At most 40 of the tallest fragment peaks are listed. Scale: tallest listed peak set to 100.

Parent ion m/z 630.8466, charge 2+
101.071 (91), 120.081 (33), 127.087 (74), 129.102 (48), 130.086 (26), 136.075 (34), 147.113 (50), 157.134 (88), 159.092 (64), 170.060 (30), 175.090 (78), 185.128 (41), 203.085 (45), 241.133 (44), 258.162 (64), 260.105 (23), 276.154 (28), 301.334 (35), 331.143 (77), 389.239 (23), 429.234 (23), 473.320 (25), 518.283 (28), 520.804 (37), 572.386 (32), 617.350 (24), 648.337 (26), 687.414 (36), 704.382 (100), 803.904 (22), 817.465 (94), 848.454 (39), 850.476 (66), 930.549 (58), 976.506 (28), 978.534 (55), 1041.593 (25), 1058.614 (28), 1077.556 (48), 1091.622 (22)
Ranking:
- AMQLLSVEIEK	99%
Chemical formula: C55H97N13O18S
Calculated monoisotopic mass: 1259.6795 Da
Bonds covered: 9 of 10
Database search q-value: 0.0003
Protein: KH domain-containing, RNA-binding, signal transduction-associated protein 1 (Khdrbs1, Q60749)
Species: Mus musculus
Termini: one end was not made by the enzyme
What each peak is: 101.071 is imm Q, 129.102 is y1-H2O, 130.086 is y1-NH3, 147.113 is y1, 175.090 is a2, 203.085 is b2, 276.154 is y2, 331.143 is b3, 389.239 is y3, 429.234 is int(LSVE), 518.283 is y4, 520.804 is y9-H2O++, 617.350 is y5, 704.382 is y6, 817.465 is y7, 930.549 is y8, 1058.614 is y9

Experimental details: Sample species: Mus musculus. Sample conditions: strain: C57BL/10J; extract: SDS lysate, MED FASP LysC and trypsin digest. The protease used was trypsin. Note that the data were acquired on Q Exactive HF with HCD fragmentation.